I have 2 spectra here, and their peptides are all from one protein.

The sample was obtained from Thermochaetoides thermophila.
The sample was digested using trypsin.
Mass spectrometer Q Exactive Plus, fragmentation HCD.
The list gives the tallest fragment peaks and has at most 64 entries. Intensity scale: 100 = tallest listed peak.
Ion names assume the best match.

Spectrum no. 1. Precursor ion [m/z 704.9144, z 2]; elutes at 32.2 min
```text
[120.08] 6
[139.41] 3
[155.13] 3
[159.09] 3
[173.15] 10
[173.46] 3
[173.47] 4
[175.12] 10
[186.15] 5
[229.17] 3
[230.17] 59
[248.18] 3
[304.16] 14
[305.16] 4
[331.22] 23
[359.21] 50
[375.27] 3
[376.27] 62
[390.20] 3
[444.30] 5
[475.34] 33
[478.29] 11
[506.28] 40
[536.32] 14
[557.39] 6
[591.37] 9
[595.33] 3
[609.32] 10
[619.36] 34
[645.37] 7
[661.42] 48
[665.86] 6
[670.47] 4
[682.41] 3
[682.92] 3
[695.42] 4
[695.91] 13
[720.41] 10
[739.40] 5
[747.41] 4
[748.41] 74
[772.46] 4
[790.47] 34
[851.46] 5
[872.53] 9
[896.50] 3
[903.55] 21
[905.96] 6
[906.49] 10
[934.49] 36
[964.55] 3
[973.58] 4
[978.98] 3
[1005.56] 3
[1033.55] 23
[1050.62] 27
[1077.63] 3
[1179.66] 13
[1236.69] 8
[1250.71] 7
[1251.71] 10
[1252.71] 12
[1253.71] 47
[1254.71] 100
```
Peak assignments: [(376.27, "y1"), (475.34, "y2"), (661.42, "y3"), (790.47, "y4"), (903.55, "y5"), (1050.62, "y6"), (359.21, "b1"), (506.28, "b2"), (619.36, "b3"), (748.41, "b4"), (934.49, "b5"), (1033.55, "b6"), (772.46, "y4-H2O"), (331.22, "a1"), (478.29, "a2"), (591.37, "a3"), (720.41, "a4"), (906.49, "a5"), (1005.56, "a6"), (695.91, "precursor-H2O++"), (390.20, "internal-FLE"), (120.08, "immonium F"), (159.09, "immonium W"), (230.17, "intact tag")]
Suggested sequence: (+229.16)-EFLEWVK(+229.16) [0.99]
Probable second peptide in the scan: (+229.16)-TLILSDTLFR (2+), giving y1 175.12, b2 444.30, y4 536.32, b3 557.39, b4 670.47, y7 851.46, b6 872.53, y8 964.55, b7 973.58, y9 1077.63

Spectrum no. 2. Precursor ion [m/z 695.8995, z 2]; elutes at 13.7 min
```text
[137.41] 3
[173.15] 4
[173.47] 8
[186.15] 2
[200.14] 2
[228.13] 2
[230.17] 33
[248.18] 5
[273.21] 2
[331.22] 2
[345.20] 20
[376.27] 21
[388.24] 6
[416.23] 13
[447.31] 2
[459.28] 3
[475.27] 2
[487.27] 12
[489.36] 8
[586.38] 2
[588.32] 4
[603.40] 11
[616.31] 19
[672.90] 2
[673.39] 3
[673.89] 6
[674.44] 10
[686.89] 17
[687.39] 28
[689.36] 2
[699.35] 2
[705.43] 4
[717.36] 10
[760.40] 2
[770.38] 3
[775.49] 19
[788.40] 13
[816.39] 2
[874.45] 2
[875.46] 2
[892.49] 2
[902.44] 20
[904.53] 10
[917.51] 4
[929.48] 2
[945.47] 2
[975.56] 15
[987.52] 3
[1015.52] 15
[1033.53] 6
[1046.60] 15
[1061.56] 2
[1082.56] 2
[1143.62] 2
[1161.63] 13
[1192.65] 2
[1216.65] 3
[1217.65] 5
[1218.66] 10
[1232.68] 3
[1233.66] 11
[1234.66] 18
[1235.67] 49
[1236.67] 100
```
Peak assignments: [(376.27, "y1"), (489.36, "y2"), (603.40, "y3"), (674.44, "y4"), (775.49, "y5"), (904.53, "y6"), (975.56, "y7"), (1046.60, "y8"), (345.20, "b1"), (416.23, "b2"), (487.27, "b3"), (616.31, "b4"), (717.36, "b5"), (788.40, "b6"), (902.44, "b7"), (1015.52, "b8"), (586.38, "y3-NH3"), (699.35, "b5-H2O"), (770.38, "b6-H2O"), (388.24, "a2"), (459.28, "a3"), (588.32, "a4"), (689.36, "a5"), (760.40, "a6"), (874.45, "a7"), (987.52, "a8"), (686.89, "precursor-H2O++"), (687.39, "precursor-NH3++"), (200.14, "internal-NL-CO"), (228.13, "internal-NL"), (230.17, "intact tag"), (875.46, "a7 iso1")]
Suggested sequence: (+229.16)-DAAETANLK(+229.16) [0.99]

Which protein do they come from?
Indoleamine 2,3-dioxygenase-like protein (CTHT_0051700, G0SDG5, Chaetomium thermophilum).

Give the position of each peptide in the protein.
EFLEWVK (344-350), DAAETANLK (351-359).

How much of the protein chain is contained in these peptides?
That is 16 of 477 residues, so 3%.